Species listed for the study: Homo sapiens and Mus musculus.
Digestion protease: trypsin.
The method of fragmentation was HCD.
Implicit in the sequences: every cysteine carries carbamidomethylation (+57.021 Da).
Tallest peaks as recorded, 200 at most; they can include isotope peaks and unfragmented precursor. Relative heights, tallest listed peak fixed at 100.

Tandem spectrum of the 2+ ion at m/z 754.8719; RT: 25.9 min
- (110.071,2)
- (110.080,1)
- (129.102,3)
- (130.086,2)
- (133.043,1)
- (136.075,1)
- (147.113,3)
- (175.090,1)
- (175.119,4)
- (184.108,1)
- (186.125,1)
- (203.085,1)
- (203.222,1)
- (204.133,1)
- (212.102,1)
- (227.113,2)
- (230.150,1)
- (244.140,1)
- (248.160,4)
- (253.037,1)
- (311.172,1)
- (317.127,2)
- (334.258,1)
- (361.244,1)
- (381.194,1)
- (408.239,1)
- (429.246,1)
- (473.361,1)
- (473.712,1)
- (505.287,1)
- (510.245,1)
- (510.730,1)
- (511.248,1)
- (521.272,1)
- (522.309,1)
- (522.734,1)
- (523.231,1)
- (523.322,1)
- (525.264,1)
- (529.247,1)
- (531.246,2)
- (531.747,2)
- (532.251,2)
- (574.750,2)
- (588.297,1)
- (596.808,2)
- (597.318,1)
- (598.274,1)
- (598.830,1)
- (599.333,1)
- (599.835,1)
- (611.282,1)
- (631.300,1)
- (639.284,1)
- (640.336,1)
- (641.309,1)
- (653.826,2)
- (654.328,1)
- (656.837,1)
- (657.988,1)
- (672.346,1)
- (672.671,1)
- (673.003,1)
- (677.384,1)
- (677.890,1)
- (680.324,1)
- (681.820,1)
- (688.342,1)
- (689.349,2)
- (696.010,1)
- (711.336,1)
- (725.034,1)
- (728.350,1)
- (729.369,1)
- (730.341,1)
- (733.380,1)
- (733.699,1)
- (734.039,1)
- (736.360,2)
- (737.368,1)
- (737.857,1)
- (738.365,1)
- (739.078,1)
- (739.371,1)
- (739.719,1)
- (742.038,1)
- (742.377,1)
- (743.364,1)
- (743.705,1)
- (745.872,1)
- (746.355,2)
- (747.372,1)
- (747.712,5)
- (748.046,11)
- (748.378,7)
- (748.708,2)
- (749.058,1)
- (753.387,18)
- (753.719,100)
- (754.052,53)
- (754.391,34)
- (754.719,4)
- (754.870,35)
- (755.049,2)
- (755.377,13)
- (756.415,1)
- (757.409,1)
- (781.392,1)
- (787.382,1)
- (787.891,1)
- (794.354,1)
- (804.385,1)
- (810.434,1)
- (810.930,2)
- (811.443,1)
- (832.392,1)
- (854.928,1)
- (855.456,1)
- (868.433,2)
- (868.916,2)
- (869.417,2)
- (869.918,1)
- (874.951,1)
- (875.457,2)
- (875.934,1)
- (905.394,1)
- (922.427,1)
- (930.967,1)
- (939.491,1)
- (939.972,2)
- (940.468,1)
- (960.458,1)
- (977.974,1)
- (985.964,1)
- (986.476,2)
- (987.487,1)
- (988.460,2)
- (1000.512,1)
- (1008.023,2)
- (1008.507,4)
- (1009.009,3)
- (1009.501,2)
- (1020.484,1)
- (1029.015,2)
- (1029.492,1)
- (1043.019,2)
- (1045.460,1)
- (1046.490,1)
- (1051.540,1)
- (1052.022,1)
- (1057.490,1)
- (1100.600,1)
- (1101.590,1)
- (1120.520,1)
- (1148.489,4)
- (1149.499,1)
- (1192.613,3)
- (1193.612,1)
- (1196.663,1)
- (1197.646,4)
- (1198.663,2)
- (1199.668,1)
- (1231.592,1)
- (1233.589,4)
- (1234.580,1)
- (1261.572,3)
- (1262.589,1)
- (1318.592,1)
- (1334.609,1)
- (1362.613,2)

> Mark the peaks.
147.113  y_1
248.160  y_2
361.244  y_3
521.272  y_4
781.392  y_6
868.433  y_7
1192.613  y_10
596.808  y_10^2
653.826  y_11^2
689.349  y_12^2
203.085  b_2
317.127  b_3
641.309  b_6
728.350  b_7
988.460  b_9
1148.489  b_10
574.750  b_10^2
1261.572  b_11
631.300  b_11^2
1362.613  b_12
681.820  b_12^2
129.102  y_1-H2O
130.086  y_1-NH3
230.150  y_2-H2O
588.297  y_10-NH3^2
711.336  b_7-NH3
175.090  a_2
1233.589  a_11
745.872  precursor-H2O^2
746.355  precursor-NH3^2
754.870  precursor^2
672.346  internal PARSPY
133.043  imm. C(cam)
136.075  imm. Y
654.328  y_11^2 isotope
755.377  precursor^2 isotope
1149.499  b_10 isotope
1193.612  y_10 isotope

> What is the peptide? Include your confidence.
MANPARSPYCITK
Assignment confidence: 99%